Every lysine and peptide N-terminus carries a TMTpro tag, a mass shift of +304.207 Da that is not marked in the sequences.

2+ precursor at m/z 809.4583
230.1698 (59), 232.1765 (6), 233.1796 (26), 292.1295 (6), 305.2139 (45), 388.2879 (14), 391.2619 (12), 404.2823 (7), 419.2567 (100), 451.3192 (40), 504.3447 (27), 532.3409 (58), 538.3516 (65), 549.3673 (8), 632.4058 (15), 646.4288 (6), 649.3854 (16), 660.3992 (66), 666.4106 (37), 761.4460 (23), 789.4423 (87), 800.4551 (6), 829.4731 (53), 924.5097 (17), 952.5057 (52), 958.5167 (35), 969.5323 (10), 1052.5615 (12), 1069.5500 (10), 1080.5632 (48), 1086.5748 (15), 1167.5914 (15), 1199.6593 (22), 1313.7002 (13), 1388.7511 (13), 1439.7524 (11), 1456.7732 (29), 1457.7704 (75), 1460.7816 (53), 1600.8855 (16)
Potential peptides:
1. NLQEYQSK (0.99)
Modified residues: only the fixed ones; Formula: C59[13C]14H118N14[15N]4O22; Precursor mass error: +0.1 ppm; Intensity explained: 72%; Cleavages seen: 7 of 7; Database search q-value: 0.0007; Cleavage: one end was not made by the enzyme; Order not fixed by the main ion series: none
Marked peaks: 419.2567 b1; 789.4423 b4; 660.3992 b3; 538.3516 y2; 532.3409 b2; 829.4731 y4; 952.5057 b5; 1080.5632 b6; 305.2139 tag ion; 451.3192 y1; 666.4106 y3; 958.5167 y5; 504.3447 a2; 761.4460 a4; 1199.6593 y7; 924.5097 a5; 649.3854 y3-17; 1167.5914 b7; 1086.5748 y6; 632.4058 a3; 1052.5615 a6; 391.2619 a1; 1069.5500 y6-17; 800.4551 precursor-18^2; 292.1295 internal YQ

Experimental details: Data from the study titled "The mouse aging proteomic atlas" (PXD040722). Sampled organism(s): Mus musculus. Conditions of this sample: strain: C57BL/6J; genotype: wild type; mixed in run: ages 6, 15, 24 and 30 months. The proteins underwent trypsin digestion. The instrument in this experiment was Orbitrap Fusion Lumos.